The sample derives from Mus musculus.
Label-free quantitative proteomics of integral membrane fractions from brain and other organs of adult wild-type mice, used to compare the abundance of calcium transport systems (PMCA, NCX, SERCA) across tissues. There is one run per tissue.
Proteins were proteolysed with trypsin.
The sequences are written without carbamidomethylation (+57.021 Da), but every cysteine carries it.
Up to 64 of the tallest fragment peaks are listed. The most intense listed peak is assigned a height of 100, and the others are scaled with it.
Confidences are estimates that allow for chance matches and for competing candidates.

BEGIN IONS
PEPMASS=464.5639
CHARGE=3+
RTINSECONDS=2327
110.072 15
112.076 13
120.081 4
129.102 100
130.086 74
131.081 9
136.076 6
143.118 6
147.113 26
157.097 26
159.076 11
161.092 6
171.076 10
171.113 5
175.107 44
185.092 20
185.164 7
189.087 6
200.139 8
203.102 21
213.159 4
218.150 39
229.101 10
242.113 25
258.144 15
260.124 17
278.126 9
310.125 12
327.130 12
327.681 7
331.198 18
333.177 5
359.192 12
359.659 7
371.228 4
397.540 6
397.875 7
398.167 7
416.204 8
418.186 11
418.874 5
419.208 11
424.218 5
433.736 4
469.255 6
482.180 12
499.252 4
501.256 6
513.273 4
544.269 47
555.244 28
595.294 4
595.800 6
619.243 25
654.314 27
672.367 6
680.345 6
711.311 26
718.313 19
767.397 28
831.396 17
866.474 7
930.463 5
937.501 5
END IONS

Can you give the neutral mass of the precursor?
Multiplying (m/z − 1.00728) by 3 gives a neutral mass of 1390.670 Da.

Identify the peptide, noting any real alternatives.
TTTSAVIVHCM[+15.9949]R [near certain]

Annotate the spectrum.
110.07	imm. H
175.11	a2
185.09	b2-H2O
203.10	b2
242.11	TSA-H2O internal
258.14	SAV internal
260.12	TSA internal
278.13	y4-CH4SO++
310.13	y4++
359.19	TSAV internal
359.66	y5++
371.23	SAVI internal
416.20	y6++
418.19	y3-CH4SO
469.26	y8-CH4SO++
482.18	y3
501.26	y8++
555.24	y4-CH4SO
595.29	y10++
595.80	y10++ 13C
619.24	y4
654.31	y5-CH4SO
718.31	y5
767.40	y6-CH4SO
831.40	y6
930.46	y7
937.50	y8-CH4SO

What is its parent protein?
Carboxylesterase 1F (Ces1f, Q91WU0), residues 275 to 286.

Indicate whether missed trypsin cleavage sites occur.
No missed cleavages.

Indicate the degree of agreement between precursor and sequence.
Taking 464.5638 as the calculated m/z, the error equals +0.1 ppm.